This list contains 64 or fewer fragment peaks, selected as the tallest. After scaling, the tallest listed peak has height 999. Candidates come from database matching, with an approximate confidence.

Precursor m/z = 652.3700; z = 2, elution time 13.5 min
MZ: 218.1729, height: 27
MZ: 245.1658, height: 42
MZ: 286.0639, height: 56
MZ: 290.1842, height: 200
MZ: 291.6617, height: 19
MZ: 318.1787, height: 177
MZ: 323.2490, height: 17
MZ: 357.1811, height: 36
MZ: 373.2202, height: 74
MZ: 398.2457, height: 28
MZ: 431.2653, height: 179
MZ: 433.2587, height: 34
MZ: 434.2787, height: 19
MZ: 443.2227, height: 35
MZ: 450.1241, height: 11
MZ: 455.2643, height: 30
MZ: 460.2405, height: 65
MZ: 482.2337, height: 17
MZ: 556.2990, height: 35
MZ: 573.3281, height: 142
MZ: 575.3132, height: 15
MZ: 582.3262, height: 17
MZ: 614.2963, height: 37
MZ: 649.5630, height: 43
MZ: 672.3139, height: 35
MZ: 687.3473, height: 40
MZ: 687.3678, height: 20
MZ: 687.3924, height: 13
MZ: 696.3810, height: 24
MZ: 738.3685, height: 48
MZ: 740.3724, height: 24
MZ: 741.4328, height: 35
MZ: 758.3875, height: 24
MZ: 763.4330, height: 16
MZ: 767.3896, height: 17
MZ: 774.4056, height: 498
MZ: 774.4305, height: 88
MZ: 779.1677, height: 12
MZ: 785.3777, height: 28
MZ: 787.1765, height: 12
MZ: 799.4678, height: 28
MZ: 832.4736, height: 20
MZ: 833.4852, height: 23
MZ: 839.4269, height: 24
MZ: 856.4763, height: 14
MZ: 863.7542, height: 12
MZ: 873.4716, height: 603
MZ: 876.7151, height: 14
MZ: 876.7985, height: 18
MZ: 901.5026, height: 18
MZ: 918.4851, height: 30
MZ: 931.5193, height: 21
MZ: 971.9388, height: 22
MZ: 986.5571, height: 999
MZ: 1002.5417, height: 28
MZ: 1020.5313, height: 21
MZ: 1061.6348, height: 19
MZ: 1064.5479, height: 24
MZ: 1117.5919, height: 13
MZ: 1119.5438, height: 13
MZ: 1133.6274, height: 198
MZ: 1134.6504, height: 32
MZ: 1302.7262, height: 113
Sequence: [Carbamidomethyl]-IFLVSNLSPTR (prob. 0.85)
Modified residues: carbamidomethylation on the N-terminus
Chemical formula: C59H98N16O17
Precursor mass error: -3.2 ppm
Explained intensity: 71%
Backbone bonds with an ion: 8 of 10
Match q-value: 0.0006
Source protein: Interferon-inducible GTPase 5 (Irgc, Q8C262)
Residues: 211-221
Neutral mass: 1302.725 Da
Order taken from the database: P9-R11
Fragment matches:
a_2: 290.18
b_2: 318.18
y_3: 373.22
b_3: 431.27
y_4-NH3: 443.22
y_4: 460.24
y_5-NH3: 556.30
y_5: 573.33
y_6: 687.37
y_7: 774.41
y_8: 873.47
b_8: 931.52
y_9: 986.56
y_10: 1133.63

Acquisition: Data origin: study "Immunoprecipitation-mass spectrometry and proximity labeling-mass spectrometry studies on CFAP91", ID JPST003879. The analysed material came from Mus musculus. Conditions of this sample: method: nanoLC-MS/MS, timsTOF Pro. Proteins were subjected to digestion with trypsin.